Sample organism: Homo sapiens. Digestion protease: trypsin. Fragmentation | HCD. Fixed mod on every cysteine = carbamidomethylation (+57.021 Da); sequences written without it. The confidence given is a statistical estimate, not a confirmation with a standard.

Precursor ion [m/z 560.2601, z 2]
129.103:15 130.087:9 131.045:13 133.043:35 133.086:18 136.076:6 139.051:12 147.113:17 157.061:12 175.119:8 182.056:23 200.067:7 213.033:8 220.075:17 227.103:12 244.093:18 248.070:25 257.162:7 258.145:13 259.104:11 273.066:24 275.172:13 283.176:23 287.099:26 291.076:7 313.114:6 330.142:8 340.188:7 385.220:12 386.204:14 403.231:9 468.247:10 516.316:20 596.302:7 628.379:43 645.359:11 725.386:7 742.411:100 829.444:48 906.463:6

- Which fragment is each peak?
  [(129.103, "y1-H2O"), (130.087, "y1-NH3"), (131.045, "b1"), (133.043, "Imm-C(cam)"), (147.113, "y1"), (220.075, "int CS-CO"), (227.103, "int PE"), (248.070, "int CS"), (257.162, "y2-H2O"), (258.145, "y2-NH3"), (273.066, "b2-H2O"), (275.172, "y2"), (291.076, "b2"), (340.188, "int PEL"), (385.220, "y3-H2O"), (386.204, "y3-NH3"), (403.231, "y3"), (468.247, "int PELQ"), (516.316, "y4"), (596.302, "int PELQQ"), (645.359, "y5"), (725.386, "y6-NH3"), (742.411, "y6"), (829.444, "y7")]

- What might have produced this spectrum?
  [Carbamyl]-SCSPELQQK (99%)

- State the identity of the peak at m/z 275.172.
  m/z 275.172 is assigned as y2, that is, the last 2 residues (QK), charge 1+.

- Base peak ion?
  Peak at m/z 742.411, assigned y6: the last 6 residues (PELQQK), charge 1+.

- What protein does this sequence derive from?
  Carbonyl reductase [NADPH] 1 (CBR1, P16152), residues 149 to 157.

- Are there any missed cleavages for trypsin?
  No.